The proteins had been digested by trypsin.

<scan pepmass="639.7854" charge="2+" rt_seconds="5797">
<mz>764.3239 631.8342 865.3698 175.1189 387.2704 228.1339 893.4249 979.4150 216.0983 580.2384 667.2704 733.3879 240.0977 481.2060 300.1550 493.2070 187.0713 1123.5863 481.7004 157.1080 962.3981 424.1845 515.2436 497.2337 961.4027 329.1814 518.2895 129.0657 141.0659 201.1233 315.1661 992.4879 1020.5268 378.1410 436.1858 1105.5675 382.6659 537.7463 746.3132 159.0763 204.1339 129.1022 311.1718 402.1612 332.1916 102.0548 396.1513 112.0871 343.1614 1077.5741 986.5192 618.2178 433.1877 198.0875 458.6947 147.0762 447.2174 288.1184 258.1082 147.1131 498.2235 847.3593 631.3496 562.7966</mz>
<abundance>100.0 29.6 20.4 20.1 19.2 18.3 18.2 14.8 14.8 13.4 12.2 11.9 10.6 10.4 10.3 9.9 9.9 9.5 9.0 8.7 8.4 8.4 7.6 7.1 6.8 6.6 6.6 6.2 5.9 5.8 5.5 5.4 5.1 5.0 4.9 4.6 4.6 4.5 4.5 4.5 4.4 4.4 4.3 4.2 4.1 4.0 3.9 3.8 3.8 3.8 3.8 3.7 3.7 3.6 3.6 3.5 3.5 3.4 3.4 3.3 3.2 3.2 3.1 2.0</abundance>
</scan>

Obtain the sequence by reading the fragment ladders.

The precursor at m/z 639.7854 with charge 2+ has a neutral mass of 1277.556 Da.

Beginning at water plus a proton (19.018), read the y ions from the C-terminus:
y1 147.1131: +128.0953 = K
y3 436.1858: +289.0727 = a gap that may be C(+57.02) + E (this step gives no order)
y4 493.2070: +57.0212 = G
y5 580.2384: +87.0314 = S
y6 667.2704: +87.0320 = S
y7 764.3239: +97.0535 = P
y8 865.3698: +101.0459 = T
y9 979.4150: +114.0452 = N
Last y ion to MH+: 299.15 = a gap that may be L/I + W (this step gives no order)

For the b series, read from the N-terminus and start from a proton (1.007):
b 187.0713: +186.0640 = a gap that may be W, or A + D, or E + G (this step gives no order)
b 300.1550: +113.0837 = L/I
b 515.2436: +215.0886 = a gap that may be N + T, or Q + S (this step gives no order)

So far the sequence reads {186.0640}LNTPSSG{289.0727}K, with masses in place of the unread parts. L is written for L/I.

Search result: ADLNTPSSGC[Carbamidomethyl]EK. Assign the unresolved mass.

The gap of 186.0640 is AD, calculated 186.064.
The gap of 289.0727 is C[Carbamidomethyl]E, calculated 289.073.
Its calculated mass is 1277.556 Da, and the precursor gives 1277.556.

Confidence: 99%
Ion assignments: {"102.0548": "immonium E", "129.1022": "y1-H2O", "147.1131": "y1", "159.0763": "a2", "187.0713": "b2", "198.0875": "internal NT-H2O", "216.0983": "internal NT", "228.1339": "internal LN", "300.1550": "b3", "311.1718": "internal LNT-H2O", "329.1814": "internal LNT", "343.1614": "internal DLN", "382.6659": "y7++", "424.1845": "y8-H2O++", "433.1877": "y8++", "436.1858": "y3", "481.2060": "y9-H2O++", "481.7004": "y9-NH3++", "493.2070": "y4", "497.2337": "b5-H2O", "498.2235": "b5-NH3", "515.2436": "b5", "537.7463": "y10-H2O++", "580.2384": "y5", "618.2178": "internal PSSGC[Carbamidomethyl]E", "667.2704": "y6", "746.3132": "y7-H2O", "764.3239": "y7", "847.3593": "y8-H2O", "865.3698": "y8", "961.4027": "y9-H2O", "979.4150": "y9"}